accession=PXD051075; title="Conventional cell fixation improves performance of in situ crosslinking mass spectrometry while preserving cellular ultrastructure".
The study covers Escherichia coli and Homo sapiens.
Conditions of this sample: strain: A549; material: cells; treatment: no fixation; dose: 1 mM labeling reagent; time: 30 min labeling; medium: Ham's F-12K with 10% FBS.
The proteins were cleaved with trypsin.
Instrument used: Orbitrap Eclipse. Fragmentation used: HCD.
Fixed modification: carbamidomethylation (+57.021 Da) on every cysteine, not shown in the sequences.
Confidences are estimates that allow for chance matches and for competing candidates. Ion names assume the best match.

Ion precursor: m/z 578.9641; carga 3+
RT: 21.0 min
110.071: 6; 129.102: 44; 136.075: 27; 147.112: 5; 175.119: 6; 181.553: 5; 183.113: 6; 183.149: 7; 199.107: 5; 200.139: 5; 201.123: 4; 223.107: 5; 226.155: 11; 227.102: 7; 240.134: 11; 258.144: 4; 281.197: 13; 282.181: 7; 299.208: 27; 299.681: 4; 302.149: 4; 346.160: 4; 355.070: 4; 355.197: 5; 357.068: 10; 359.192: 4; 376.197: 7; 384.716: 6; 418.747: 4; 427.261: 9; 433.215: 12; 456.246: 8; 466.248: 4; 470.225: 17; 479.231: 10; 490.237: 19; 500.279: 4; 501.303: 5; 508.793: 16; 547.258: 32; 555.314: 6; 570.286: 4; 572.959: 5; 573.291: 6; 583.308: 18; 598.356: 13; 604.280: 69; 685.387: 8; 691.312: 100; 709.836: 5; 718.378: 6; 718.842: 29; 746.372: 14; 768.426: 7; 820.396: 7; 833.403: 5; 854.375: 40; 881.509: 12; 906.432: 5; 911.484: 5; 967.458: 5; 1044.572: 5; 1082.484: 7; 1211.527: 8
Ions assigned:
691.312,y9+
604.280,y8+
854.375,y10+
547.258,y7+
718.842,y15++
136.075,immonium Y
299.208,b3+
490.237,y6+
583.308,PKEDI internal
470.225,PKED internal
746.372,PKEDIY internal
281.197,b3-H2O+
433.215,y5+
881.509,b8+
226.155,PK internal
240.134,KE-H2O internal
1211.527,y13+
768.426,b7+
282.181,b3-NH3+
376.197,y4+
1082.484,y12+
573.291,precursor-NH3+++
384.716,b7++
175.119,y1+
183.113,b2-NH3+
355.197,PKE internal
572.959,precursor-H2O+++
200.139,b2+
1044.572,b9+
709.836,y15-H2O++
967.458,y11+
258.144,KE internal
302.149,y3-NH3+
346.160,y9++
Best hit: KAVPKEDIYSGGGGGGSR (very high)
Modifications: none; Theoretical neutral mass: 1733.8697 Da; Intensity explained: 71%; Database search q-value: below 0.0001; From protein: Heterogeneous nuclear ribonucleoprotein A0 (HNRNPA0, Q13151); Location: 172-189; Observed mass: 1733.870 Da